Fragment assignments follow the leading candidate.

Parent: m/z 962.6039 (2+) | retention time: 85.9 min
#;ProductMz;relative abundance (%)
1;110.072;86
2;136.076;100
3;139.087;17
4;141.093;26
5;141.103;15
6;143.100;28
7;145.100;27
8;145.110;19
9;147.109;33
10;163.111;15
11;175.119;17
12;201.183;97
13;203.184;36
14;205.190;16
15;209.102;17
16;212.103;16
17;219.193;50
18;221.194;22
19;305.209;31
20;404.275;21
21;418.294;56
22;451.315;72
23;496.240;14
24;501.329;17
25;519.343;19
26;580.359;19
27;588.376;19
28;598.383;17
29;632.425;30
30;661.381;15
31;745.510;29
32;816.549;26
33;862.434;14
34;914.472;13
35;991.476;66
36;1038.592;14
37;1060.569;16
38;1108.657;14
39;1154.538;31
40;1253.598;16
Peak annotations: 451.32 [y1], 598.38 [y2], 1108.66 [y7], 418.29 [b1], 519.34 [b2], 632.43 [b3], 745.51 [b4], 816.55 [b5], 501.33 [b2-H2O], 305.21 [tag ion]
Rank 1: (+304.21)-LTLLAPLNSVFK(+304.21)
Reliability: 99%
Elemental formula: C77[13C]14H154N20[15N]2O22
Share of listed intensity explained: 26%
Source protein: Transforming growth factor-beta-induced protein ig-h3 (TGFBI, Q15582)
Location: 410-421
Species: Homo sapiens
Neutral mass: 1923.193 Da
Order taken from the database: P6-V10

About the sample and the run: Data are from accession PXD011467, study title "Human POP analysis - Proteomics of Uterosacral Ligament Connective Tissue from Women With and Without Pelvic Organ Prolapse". The origin of the sample is Homo sapiens. Sample conditions: material: uterosacral ligament connective tissue. Cleavage enzyme: trypsin. Mass spectrometer: Q Exactive.